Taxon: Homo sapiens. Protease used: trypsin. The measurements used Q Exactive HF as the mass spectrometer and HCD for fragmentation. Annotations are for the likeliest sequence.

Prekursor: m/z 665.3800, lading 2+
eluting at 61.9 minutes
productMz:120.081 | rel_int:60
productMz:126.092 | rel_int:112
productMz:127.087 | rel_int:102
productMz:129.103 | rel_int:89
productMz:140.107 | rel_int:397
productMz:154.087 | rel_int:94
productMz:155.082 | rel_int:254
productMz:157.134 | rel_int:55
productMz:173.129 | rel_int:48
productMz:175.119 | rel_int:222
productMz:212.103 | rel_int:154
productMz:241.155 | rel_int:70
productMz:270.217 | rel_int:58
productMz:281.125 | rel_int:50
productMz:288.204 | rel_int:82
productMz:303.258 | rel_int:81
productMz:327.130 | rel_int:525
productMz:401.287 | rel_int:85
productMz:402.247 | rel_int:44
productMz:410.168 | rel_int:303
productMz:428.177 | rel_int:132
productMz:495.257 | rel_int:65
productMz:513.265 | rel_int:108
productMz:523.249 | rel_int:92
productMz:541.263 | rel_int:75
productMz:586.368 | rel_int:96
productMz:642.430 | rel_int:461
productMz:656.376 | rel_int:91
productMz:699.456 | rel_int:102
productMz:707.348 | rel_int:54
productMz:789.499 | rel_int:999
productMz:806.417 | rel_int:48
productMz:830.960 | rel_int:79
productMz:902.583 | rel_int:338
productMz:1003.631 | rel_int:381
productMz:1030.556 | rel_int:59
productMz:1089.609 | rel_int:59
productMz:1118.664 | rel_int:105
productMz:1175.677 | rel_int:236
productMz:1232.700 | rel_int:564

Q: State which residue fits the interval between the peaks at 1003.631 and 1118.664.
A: The observed gap, 115.033, agrees with the residue mass of aspartate (D), 115.027.

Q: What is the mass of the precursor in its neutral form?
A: Neutral mass = 2 × (m/z − 1.00728) = 1328.745 Da.

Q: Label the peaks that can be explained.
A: y1 = 175.12; y2 = 288.20; y3 = 401.29; y5 = 642.43; y6 = 789.50; y7 = 902.58; y8 = 1003.63; y9 = 1118.66; y10 = 1175.68; y11 = 1232.70; b2 = 155.08; b3 = 212.10; b4 = 327.13; b5 = 428.18; b6 = 541.26; b5-H2O = 410.17; b6-H2O = 523.25; b10-NH3++ = 513.27; a2 = 127.09; precursor-H2O++ = 656.38; immonium F = 120.08

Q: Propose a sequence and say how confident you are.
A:
1. PGGDTIFGK(prop)IIR: 0.90

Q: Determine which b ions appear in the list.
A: b2, b3, b4, b5 and b6.

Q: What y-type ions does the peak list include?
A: y1, y2, y3, y5, y6, y7, y8, y9, y10 and y11.

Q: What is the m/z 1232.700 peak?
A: The annotation at m/z 1232.700 is y11, which stands for the last 11 residues (GGDTIFGKIIR), charge 1+.

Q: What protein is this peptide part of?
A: Adenosine 5'-monophosphoramidase HINT1 (HINT1, P49773), residues 13 to 24.